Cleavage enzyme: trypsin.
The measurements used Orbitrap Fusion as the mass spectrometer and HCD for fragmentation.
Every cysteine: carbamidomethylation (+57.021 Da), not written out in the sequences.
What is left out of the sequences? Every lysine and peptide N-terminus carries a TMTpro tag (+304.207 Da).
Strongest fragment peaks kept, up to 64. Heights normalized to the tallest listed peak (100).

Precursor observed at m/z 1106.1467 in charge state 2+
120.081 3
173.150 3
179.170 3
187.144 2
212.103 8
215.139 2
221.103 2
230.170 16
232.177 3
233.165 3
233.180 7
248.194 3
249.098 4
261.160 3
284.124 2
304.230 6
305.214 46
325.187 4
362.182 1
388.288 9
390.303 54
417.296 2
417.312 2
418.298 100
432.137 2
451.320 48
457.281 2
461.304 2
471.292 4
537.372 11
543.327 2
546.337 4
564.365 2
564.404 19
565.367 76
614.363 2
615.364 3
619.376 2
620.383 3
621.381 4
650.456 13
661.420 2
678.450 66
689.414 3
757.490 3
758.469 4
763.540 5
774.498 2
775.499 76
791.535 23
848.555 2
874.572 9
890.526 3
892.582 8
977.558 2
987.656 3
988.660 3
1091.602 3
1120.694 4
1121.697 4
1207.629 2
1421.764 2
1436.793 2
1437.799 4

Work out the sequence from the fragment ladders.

The neutral mass of the precursor (m/z 1106.1467, 2+) is 2210.279 Da.

The y series is read from the C-terminus and starts from water plus a proton (19.018):
y1 451.320: +432.302 = K(+304.21)
y2 564.404: +113.084 = L/I
y4 775.499: +211.095 = maybe N + P; order not shown
y5 890.526: +115.027 = D
y6 977.558: +87.032 = S
y7 1091.602: +114.044 = N
MH+ minus the last y ion: 1119.68 = an unassigned stretch

With a proton (1.007) as the starting point, the b ladder from the N-terminus reads:
b1 418.298: +417.291 = L/I with the terminal +304.21
b2 565.367: +147.069 = F
b3 678.450: +113.083 = L/I
b4 791.535: +113.085 = L/I
b5 892.582: +101.047 = T
b7 1120.694: +228.112 = maybe D + L/I, or E + V, or M + P; order not shown
b? 1436.793: +316.099 = an unassigned stretch

Partial sequence: LFLLT{228.112}NSD{211.095}LK. Leu and Ile weigh the same, so both are written L.

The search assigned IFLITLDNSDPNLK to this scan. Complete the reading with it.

Gap 228.112 -> LD (228.111)
Gap 211.095 -> PN (211.096)
Its calculated mass is 2210.281 Da, and the precursor gives 2210.279.

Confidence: 99%
Peaks accounted for:
mz,ion
451.320,y1
564.404,y2
775.499,y4
890.526,y5
977.558,y6
1091.602,y7
418.298,b1
565.367,b2
678.450,b3
791.535,b4
892.582,b5
1120.694,b7
1436.793,b10
661.420,y3-NH3
757.490,y4-H2O
758.469,y4-NH3
874.572,b5-H2O
987.656,b6-H2O
390.303,a1
537.372,a2
650.456,a3
763.540,a4
187.144,int. IT-CO
212.103,int. PN
215.139,int. IT
233.165,int. FL-CO
261.160,int. FL
325.187,int. PNL
432.137,int. DNSD
120.081,immonium F
305.214,cleaved tag
988.660,b6-H2O iso1
1121.697,b7 iso1